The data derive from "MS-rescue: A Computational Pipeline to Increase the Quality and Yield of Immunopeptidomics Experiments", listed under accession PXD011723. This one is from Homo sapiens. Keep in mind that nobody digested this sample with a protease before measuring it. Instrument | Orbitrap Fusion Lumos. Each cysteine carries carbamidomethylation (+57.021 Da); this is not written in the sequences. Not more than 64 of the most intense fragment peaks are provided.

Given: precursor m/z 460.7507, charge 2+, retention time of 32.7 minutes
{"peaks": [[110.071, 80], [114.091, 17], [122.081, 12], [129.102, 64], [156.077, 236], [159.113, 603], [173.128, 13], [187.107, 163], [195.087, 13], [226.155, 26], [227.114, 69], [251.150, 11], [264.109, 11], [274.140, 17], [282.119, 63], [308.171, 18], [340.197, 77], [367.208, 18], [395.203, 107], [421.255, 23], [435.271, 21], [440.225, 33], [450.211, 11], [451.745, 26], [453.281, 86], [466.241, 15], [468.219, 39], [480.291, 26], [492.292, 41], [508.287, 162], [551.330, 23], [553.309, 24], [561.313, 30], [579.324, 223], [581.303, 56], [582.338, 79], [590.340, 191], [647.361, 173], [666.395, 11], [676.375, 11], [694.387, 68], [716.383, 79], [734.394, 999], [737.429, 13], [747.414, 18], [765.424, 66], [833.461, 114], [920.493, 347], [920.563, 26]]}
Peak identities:
156.077: y1+ +H
227.114: y2+ +A
340.197: y3+ +L
453.281: y4+ +L
590.340: y5+ +H
647.361: y6+ +G
734.394: y7+ +S
833.461: y8+ +V
187.107: b2+ +SV
274.140: b3+ +S
468.219: b5+ +GH
581.303: b6+ +L
694.387: b7+ +L
765.424: b8+ +A
435.271: y4-H2O+
716.383: y7-H2O+
450.211: b5-H2O+
676.375: b7-H2O+
747.414: b8-H2O+
159.113: a2+
440.225: a5+
553.309: a6+
666.395: a7+
737.429: a8+
451.745: p-H2O++
920.493: p+
195.087: internal GH
251.150: internal HL
264.109: internal SGH-H2O
282.119: internal SGH
308.171: internal GHL
395.203: internal SGHL
421.255: internal GHLL
110.071: imm(H)
Proposed peptide: SVSGHLLAH
Confidence: high
Calculated mass: 919.4876 Da; Explained intensity: 83%; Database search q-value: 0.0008; Organism: Homo sapiens; Stretches of unproven order: none